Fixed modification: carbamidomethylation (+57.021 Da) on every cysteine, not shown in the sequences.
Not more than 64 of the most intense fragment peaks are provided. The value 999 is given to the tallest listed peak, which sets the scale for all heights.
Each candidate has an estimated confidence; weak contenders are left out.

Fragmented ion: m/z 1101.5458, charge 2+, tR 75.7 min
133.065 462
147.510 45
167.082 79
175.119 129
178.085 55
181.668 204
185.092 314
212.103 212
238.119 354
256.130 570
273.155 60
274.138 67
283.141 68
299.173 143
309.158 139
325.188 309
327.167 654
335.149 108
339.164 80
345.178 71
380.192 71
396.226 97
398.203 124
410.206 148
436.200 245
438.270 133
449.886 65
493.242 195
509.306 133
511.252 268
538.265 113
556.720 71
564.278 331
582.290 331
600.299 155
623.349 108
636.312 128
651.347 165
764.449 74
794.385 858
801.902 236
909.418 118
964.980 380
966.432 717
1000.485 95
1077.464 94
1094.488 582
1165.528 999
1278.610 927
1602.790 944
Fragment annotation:
y1 175.119
y2 335.149
y3 436.200
y5 636.312
y7 794.385
y8 909.418
y9 966.432
y10 1094.488
y11 1165.528
y12 1278.610
y15 1602.790
y15++ 801.902
y19++ 964.980
y20++ 1000.485
b3 274.138
b7 600.299
y10-NH3 1077.464
b2-H2O 185.092
b3-H2O 256.130
b6-H2O 511.252
b7-H2O 582.290
PN internal 212.103
APN internal 283.141
PNI internal 325.188
APSA internal 327.167
APNI internal 396.226
PNIL internal 438.270
PNILA internal 509.306
PSAAPN internal 538.265
Putative peptide: TTAPSAAPNILAQGDGTSITCR
Reliability: 99%
Lower-ranked matches: nothing close
PTMs: only the fixed ones | Formula: C90H152N28O34S | Calculated mass: 2201.0746 Da | Backbone bonds with an ion: 13 of 21 | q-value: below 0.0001 | Source protein: Siderophore export accessory protein MmpS5 (mmpS5, P9WJS7) | Species: Mycobacterium tuberculosis | Neutral mass: 2201.077 Da | Order taken from the database: P4-A7, P8-I10, G16-T17, S18-I19

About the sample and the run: The sample originates from Mycobacterium tuberculosis H37Rv. Protein digestion was performed with trypsin. Instrument | Orbitrap Eclipse.